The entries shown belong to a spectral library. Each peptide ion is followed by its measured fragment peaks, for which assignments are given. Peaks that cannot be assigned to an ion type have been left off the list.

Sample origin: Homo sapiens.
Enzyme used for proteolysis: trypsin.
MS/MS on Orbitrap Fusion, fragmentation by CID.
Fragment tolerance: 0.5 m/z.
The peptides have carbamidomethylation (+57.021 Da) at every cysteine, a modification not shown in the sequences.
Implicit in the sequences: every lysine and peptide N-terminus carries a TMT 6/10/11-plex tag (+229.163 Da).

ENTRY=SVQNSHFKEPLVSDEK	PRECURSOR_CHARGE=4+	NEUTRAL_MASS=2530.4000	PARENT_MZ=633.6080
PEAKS
376.3:57 = y1+
441.9:15 = b6++
463.1:13 = b8+++
505.9:91 = b9+++
508.7:8 = y7++
515.3:7 = b7++
538.4:17 = b10+++
576.1:93 = b11+++
609.3:100 = b12+++
620.3:26 = y3+
707.2:36 = y4+
708.4:10 = y4+ isotope
745.3:13 = b5+
752.3:8 = y9++
758.8:14 = b9++
806.2:13 = y5+
825.3:28 = y10++
863.6:12 = b11++
913.5:7 = b12++
Assignment confidence: 0.99

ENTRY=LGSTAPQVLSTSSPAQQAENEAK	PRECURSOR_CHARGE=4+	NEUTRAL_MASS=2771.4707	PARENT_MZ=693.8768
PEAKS
376.3:36 = y1+
377.2:8 = y1+ isotope
447.4:61 = y2+
448.4:13 = y2+ isotope
576.4:14 = y3+
634.2:64 = b11-H2O++
658.0:100 = y10++
659.3:37 = b5+
660.4:8 = b5+ isotope
672.4:27 = y4-H2O+
701.4:10 = y11++
745.3:60 = y12++
795.3:27 = y13++
819.2:7 = y5+
830.1:8 = y14-H2O++
839.2:54 = y14++
977.9:9 = b18++
1042.0:10 = b19++
Assignment confidence: 0.99

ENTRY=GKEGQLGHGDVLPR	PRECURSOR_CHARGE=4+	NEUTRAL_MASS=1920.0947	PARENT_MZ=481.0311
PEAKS
272.3:4 = y2+
385.4:5 = y3+
397.5:21 = y7++
422.7:29 = b8+++
441.8:17 = b9+++
484.4:6 = y4+
485.4:2 = y4+ isotope
513.2:12 = b11+++
536.6:25 = b6++
565.0:100 = b7++
599.4:10 = y5+
600.5:2 = y5+ isotope
616.4:5 = a2+
656.3:35 = y6+
657.3:11 = y6+ isotope
Assignment confidence: 0.99